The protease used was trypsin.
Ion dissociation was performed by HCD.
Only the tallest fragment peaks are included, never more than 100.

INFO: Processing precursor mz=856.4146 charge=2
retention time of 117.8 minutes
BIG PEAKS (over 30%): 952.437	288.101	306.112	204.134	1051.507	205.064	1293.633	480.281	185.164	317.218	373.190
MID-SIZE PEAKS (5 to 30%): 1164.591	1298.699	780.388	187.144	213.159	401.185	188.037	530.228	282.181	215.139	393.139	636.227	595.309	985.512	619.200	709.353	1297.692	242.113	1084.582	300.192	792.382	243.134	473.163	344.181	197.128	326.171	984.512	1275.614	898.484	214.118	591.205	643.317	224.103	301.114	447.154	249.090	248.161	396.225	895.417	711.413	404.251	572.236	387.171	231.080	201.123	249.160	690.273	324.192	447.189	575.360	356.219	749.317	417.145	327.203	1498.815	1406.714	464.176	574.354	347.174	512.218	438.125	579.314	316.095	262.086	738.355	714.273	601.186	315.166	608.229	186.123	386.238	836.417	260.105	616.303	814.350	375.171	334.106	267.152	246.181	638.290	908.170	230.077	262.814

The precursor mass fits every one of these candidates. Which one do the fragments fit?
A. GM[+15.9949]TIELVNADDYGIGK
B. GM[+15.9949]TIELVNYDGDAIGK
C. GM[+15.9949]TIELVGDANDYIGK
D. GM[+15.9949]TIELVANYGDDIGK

GM[+15.9949]TIELVGDANDYIGK (C).

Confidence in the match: 99%
Fragment annotation: y9 (952.437), b3-18 (288.101), b3 (306.112), y2 (204.134), y10 (1051.507), b2 (205.064), y12 (1293.633), y4 (480.281), int LV-28 (185.164), y3 (317.218), y11 (1164.591), y7 (780.388), int TI-28 (187.144), int LV (213.159), b4-18 (401.185), b5-18 (530.228), int TI (215.139), int NDY (393.139), y5 (595.309), y6 (709.353), b3-64 (242.113), y3-17 (300.192), int IE (243.134), int TIE (344.181), int TI-18 (197.128), int TIE-18 (326.171), y12-18 (1275.614), b6-18 (643.317), int DAN (301.114), int M[+15.9949]T (249.090), y8 (895.417), int M[+15.9949]T-18 (231.080), int IEL (356.219), y13 (1406.714), int ANDY (464.176), y2-18 (186.123), int ND (230.077)